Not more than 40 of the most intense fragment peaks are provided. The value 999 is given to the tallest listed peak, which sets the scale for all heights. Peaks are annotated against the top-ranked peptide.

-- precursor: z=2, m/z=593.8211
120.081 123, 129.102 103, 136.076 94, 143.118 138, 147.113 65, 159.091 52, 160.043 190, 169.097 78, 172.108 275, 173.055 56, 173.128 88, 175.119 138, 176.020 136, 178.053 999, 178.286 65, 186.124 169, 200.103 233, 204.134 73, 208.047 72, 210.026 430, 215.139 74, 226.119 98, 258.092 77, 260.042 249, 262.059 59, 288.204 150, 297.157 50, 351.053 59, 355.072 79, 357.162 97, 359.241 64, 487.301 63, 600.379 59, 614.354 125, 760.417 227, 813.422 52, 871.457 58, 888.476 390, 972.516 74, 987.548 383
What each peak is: 172.108 -> a2; 175.119 -> y1; 200.103 -> b2; 288.204 -> y2; 359.241 -> y3; 487.301 -> y4; 760.417 -> y6; 871.457 -> y7-NH3; 888.476 -> y7; 987.548 -> y8
Proposed peptide: [Carbamidomethyl]-AAVQC[Carbamidomethyl]LQALR
P(correct): 0.65
Measured neutral mass: 1185.628 Da

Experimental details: Sample: Mus musculus. Sample details: strain: EGFP-SSC cell line; material: spermatogonial stem cell lysate; treatment: H3S10ph peptide bait; time: 48 h differentiation co-culture; extract: biotin-streptavidin peptide pull-down, on-bead digest. The proteins were cleaved with trypsin. The peptides were measured on Orbitrap Fusion Lumos. These are deconvoluted peaks, so an ion of higher charge, the precursor included, can appear at its 1+ m/z.